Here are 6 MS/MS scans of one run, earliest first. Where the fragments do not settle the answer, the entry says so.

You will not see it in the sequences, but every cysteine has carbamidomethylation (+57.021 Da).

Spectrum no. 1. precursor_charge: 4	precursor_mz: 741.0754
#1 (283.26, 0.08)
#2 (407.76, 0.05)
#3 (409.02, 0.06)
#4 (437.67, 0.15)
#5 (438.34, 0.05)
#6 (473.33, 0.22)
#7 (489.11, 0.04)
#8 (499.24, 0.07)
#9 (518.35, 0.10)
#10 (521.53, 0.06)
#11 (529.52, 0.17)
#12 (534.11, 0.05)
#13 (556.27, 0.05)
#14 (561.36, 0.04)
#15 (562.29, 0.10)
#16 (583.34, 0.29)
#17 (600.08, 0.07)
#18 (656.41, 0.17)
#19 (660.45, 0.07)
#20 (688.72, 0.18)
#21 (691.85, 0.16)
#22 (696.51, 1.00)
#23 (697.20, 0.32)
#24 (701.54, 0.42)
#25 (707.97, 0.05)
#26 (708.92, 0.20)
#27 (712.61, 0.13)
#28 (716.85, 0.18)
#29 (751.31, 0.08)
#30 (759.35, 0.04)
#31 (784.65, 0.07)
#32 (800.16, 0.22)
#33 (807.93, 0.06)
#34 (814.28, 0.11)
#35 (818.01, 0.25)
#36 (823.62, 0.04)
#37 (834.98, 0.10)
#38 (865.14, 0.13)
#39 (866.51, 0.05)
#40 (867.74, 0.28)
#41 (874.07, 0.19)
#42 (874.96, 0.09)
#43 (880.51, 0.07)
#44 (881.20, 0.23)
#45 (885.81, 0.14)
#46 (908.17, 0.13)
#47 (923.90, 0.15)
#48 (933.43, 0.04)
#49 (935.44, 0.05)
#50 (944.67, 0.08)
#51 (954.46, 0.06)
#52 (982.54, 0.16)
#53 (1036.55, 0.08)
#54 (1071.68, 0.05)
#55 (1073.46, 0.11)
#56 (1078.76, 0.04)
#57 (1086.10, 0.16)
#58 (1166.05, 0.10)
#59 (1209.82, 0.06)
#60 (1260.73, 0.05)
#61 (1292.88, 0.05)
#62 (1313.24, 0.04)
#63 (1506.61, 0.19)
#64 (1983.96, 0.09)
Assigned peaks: no assignments
Shortlist: no reliable match

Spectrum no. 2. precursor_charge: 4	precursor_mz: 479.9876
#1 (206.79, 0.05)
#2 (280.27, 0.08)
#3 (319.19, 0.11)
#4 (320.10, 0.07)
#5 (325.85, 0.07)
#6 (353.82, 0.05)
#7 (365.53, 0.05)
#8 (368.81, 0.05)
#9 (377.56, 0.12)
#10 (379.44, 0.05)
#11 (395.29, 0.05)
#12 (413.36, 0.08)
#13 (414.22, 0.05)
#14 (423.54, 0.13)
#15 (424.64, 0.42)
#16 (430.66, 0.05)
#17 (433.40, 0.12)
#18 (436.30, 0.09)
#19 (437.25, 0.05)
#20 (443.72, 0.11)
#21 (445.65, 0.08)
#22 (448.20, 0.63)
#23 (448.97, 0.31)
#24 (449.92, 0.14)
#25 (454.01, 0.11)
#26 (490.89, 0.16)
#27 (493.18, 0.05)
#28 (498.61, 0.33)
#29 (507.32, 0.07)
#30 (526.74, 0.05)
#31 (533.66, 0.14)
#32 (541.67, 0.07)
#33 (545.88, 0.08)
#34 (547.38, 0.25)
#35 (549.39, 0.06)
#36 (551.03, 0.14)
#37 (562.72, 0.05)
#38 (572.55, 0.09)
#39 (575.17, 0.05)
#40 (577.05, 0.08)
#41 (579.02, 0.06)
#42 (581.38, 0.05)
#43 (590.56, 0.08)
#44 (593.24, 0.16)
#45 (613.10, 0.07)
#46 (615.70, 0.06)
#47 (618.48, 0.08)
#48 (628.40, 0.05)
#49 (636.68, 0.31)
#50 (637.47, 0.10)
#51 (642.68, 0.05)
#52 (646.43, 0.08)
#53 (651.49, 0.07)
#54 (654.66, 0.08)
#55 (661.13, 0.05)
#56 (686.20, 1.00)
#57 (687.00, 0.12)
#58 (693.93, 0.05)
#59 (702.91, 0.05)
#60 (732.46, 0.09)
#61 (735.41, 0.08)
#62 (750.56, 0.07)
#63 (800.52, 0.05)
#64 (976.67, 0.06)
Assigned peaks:
| m/z | ion |
|---|---|
| 319.19 | y3 |
| 448.20 | y4 |
| 547.38 | y5 |
| 646.43 | y6 |
| 702.91 | y12^2+ |
| 498.61 | b8^2+ |
| 636.68 | b10^2+ |
| 424.64 | b10^3+ |
| 686.20 | b11^2+ |
| 735.41 | b12^2+ |
| 490.89 | b12^3+ |
| 533.66 | b13^3+ |
Shortlist:
1) RPMKDETHFEVVESGR 0.99
Calculated mass: 1915.9210 Da
Mass error: +0.1 ppm
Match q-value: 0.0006
Protein: von Willebrand factor (VWF, P04275)
Species: Homo sapiens

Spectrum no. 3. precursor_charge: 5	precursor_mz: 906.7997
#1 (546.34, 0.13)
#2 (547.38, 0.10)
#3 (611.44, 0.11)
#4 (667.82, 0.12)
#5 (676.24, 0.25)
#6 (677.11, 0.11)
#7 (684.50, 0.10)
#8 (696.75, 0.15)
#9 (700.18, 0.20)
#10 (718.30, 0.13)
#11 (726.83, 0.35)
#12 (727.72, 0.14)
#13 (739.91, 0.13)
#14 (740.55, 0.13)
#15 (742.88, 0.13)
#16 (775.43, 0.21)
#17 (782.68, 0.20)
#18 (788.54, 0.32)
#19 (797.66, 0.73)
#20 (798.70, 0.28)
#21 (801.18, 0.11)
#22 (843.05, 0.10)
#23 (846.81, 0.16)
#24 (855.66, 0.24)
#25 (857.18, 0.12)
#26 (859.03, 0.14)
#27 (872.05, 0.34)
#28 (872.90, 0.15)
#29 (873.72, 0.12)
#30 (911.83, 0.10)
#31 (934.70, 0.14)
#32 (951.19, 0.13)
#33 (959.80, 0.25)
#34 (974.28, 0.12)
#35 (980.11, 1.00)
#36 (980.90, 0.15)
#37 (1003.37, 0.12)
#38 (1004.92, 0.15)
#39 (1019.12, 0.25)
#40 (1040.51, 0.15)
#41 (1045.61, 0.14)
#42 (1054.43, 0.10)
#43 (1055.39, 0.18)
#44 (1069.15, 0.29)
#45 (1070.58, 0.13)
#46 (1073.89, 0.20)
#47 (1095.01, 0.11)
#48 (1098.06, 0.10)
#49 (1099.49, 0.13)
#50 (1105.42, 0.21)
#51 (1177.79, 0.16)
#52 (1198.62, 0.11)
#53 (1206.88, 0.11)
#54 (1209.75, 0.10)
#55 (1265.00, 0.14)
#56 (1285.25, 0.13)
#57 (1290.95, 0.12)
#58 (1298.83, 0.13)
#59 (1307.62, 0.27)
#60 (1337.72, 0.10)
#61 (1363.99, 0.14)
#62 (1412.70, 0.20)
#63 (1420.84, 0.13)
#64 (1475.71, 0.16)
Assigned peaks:
| m/z | ion |
|---|---|
| 546.34 | y4 |
| 775.43 | y6 |
| 1070.58 | y9 |
| 726.83 | y13^2+ |
| 872.05 | y23^3+ |
| 1363.99 | y24^2+ |
| 1420.84 | y25^2+ |
| 980.11 | y26^3+ |
| 611.44 | b11^2+ |
| 739.91 | b13^2+ |
| 797.66 | b14^2+ |
| 788.54 | b14-H2O^2+ |
| 1206.88 | y21^2+ or b33^3+ |
| 1337.72 | b24-H2O^2+ or y12-H2O |
Shortlist:
1) HSQGLRDQGNQEQDPNISNGEEEEEKEPGEVGTHNDNQER 0.90
Calculated mass: 4528.9584 Da
Mass error: +0.8 ppm
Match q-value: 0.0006
Protein: SPARC-like protein 1 (SPARCL1, Q14515)
Species: Homo sapiens

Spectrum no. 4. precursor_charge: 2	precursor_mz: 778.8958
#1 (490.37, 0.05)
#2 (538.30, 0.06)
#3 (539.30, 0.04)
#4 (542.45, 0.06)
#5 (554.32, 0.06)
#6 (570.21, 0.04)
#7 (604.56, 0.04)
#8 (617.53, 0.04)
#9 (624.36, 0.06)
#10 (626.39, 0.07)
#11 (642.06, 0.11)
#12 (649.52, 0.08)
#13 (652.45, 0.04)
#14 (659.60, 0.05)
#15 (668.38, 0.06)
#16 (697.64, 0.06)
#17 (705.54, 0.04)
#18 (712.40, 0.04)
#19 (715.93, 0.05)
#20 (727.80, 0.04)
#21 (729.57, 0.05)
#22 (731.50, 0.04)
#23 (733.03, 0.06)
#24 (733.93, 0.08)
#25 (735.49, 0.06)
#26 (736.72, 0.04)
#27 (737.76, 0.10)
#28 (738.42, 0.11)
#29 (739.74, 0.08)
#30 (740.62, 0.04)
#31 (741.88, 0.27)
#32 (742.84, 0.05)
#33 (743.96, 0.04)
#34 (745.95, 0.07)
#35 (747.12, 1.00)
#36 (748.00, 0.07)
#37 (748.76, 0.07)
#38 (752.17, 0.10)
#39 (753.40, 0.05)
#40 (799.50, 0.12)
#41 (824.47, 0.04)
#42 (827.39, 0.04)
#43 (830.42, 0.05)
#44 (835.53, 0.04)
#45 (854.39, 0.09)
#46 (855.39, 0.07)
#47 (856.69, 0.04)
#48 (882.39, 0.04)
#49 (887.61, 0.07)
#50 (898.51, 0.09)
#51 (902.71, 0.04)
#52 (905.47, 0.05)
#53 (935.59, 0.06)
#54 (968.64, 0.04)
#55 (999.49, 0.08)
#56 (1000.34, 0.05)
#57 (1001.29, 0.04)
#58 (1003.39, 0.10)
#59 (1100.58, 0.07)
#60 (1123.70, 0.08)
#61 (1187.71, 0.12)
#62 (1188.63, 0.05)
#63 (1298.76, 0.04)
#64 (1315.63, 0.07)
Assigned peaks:
| m/z | ion |
|---|---|
| 538.30 | y4 |
| 652.45 | y5 |
| 799.50 | y6 |
| 898.51 | y7 |
| 999.49 | y8 |
| 1100.58 | y9 |
| 1187.71 | y10 |
| 1315.63 | y11 |
| 905.47 | b8 |
| 649.52 | y11-H2O^2+ |
| 887.61 | b8-H2O |
| 1000.34 | y8 iso1 |
| 1188.63 | y10 iso1 |
Shortlist:
1) KLQSTTVM[Oxidation]NPYMK 0.65
2) KLQSTTVMNPYM[Oxidation]K 0.35
Protein: Apolipoprotein B-100 (APOB, P04114)
Species: Homo sapiens

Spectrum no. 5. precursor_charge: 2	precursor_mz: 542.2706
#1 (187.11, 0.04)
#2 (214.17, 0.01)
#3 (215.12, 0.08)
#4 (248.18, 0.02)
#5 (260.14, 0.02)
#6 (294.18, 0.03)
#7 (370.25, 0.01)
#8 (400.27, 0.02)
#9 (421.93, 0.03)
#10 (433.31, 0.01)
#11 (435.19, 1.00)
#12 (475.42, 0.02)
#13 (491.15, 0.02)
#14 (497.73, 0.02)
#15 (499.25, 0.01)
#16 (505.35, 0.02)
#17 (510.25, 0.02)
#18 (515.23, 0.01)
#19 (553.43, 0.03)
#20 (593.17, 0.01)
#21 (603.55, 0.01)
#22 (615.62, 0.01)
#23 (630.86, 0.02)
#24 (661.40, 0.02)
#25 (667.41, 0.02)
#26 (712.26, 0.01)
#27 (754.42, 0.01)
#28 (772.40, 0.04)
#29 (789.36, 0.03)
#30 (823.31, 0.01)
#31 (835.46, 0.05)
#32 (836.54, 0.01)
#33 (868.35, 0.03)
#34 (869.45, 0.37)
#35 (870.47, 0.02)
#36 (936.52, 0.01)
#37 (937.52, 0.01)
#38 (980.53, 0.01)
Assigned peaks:
| m/z | ion |
|---|---|
| 869.45 | y7 |
| 435.19 | y7^2+ |
| 215.12 | b2 |
| 475.42 | b4 |
| 661.40 | b6 |
| 187.11 | a2 |
| 870.47 | y7 iso1 |
Shortlist:
1) LTPYADEFK 0.90
Calculated mass: 1082.5284 Da
Mass error: -1.6 ppm
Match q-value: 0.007
Protein: Apolipoprotein A-IV (APOA4, P06727)
Species: Homo sapiens

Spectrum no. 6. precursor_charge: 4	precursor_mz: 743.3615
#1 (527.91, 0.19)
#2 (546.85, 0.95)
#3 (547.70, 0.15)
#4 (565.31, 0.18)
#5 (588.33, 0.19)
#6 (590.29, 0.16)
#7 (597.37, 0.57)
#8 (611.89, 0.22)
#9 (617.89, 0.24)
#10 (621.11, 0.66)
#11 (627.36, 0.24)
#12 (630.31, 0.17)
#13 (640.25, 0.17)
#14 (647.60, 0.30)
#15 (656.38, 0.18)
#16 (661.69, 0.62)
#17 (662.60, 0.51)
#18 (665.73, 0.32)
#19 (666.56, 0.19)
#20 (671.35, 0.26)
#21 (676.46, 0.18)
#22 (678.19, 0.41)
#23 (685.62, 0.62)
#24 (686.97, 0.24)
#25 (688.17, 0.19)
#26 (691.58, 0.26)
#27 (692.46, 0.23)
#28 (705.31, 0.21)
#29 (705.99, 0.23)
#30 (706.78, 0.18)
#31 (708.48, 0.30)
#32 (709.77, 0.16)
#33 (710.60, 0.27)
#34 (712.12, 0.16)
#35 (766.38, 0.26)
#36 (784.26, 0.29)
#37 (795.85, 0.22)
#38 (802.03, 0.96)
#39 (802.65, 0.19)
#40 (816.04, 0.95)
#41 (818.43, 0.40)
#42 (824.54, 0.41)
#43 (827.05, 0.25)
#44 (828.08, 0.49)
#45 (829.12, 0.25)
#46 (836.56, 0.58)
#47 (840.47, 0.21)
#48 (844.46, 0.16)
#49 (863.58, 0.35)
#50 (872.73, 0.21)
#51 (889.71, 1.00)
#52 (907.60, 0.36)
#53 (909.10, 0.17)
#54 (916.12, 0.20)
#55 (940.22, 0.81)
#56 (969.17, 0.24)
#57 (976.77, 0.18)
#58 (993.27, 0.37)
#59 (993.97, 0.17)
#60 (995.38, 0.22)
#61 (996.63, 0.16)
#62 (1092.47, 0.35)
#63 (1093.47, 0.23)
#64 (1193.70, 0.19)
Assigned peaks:
| m/z | ion |
|---|---|
| 621.11 | y6 |
| 995.38 | y9 |
| 1092.47 | y10 |
| 546.85 | y10^2+ |
| 597.37 | y11^2+ |
| 802.03 | y14^2+ |
| 766.38 | b14^2+ |
| 816.04 | b15^2+ |
| 889.71 | b16^2+ |
| 940.22 | b17^2+ |
| 1193.70 | y22^2+ or y11 |
| 1093.47 | y10 iso1 |
Shortlist:
1) EVKVEKPTADAEAYVFTPNM[Oxidation]ICAGGEK 0.90
Calculated mass: 2969.4151 Da
Mass error: +0.6 ppm
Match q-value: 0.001
Protein: Complement C1s subcomponent (C1S, P09871)
Species: Homo sapiens

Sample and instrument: Organism(s): Homo sapiens. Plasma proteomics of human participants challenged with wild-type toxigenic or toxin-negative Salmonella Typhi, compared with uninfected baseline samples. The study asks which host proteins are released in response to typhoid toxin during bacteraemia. Recorded for this sample: material: blood plasma, immunodepleted of 14 abundant proteins. Digestion of the proteins employed trypsin. The instrument was LTQ Orbitrap Elite, and the fragmentation method was CID. Fragment m/z values are accurate only to about 0.5.